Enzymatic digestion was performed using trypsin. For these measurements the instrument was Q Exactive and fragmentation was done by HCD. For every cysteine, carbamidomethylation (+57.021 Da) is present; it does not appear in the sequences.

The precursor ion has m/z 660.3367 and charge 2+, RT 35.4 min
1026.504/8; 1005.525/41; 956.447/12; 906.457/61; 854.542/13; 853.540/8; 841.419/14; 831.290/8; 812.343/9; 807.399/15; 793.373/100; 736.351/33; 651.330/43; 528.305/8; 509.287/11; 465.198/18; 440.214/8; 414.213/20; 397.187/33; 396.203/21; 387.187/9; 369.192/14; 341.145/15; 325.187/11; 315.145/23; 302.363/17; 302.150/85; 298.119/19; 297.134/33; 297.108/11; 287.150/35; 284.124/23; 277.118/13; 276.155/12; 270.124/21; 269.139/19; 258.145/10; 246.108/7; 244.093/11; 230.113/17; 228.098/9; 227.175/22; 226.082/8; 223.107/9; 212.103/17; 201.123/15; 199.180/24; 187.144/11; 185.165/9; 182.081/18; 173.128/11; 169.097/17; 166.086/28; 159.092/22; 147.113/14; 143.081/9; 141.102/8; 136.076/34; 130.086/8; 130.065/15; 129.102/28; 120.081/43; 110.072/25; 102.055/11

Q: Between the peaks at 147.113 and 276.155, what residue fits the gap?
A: Gap of 129.042 observed, consistent with residue mass 129.043 for glutamate (E).

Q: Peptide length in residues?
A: It contains 11 residues.

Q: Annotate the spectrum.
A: 147.113 [y(1)]; 276.155 [y(2)]; 736.351 [y(6)]; 793.373 [y(7)]; 397.187 [y(7)++]; 906.457 [y(8)]; 1005.525 [y(9)]; 315.145 [b(2)]; 414.213 [b(3)]; 129.102 [y(1)-H2O]; 130.086 [y(1)-NH3]; 258.145 [y(2)-H2O]; 387.187 [y(3)-H2O]; 297.134 [b(2)-H2O]; 298.119 [b(2)-NH3]; 396.203 [b(3)-H2O]; 509.287 [b(4)-H2O]; 1026.504 [b(9)-H2O]; 287.150 [a(2)]; 651.330 [prec-H2O++]; 277.118 [int. FE]; 102.055 [imm E]; 120.081 [imm F]; 159.092 [imm W]

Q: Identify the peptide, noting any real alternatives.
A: QWVLGPSFEEK (99%)